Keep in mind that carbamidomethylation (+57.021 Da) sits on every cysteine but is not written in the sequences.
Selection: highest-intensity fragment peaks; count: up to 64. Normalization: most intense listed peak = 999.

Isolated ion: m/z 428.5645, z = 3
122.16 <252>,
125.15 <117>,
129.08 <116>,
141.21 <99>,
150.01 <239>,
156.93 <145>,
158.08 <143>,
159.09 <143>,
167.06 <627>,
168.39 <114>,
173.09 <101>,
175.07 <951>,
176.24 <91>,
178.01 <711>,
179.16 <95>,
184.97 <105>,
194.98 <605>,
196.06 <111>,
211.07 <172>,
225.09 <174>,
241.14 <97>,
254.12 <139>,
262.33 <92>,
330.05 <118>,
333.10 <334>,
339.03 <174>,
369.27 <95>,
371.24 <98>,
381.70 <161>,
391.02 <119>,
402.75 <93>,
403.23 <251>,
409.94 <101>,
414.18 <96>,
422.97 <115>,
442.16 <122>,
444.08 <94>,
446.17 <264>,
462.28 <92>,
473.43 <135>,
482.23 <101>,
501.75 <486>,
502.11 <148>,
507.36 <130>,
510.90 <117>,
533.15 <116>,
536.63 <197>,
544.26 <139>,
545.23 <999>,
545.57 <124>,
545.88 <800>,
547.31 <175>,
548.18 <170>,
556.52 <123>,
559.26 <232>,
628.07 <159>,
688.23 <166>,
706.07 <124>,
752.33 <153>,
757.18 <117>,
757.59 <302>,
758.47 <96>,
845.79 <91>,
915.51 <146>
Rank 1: GHSGTRELISAR
Est. probability: 99%
Not ruled out: n/a
Elemental formula: C52H90N20O18 | Mass error: -2.0 ppm | Cleavages seen: 8 of 11 | Precursor neutral mass: 1282.672 Da | Residues the ladder does not order: G1-H2, T5-R6, S10-A11
Fragment ions:
mz,ion
167.06,a_2+ or y_3++
175.07,y_1+
194.98,b_2+
254.12,a_3+
333.10,y_3+
339.03,b_4+
446.17,y_4+
473.43,y_8++
501.75,y_9++
545.23,y_10++
559.26,y_5+
688.23,y_6+

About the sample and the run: The sample was taken from Mus musculus. enzyme=trypsin. Fragment tolerance: 0.5 m/z.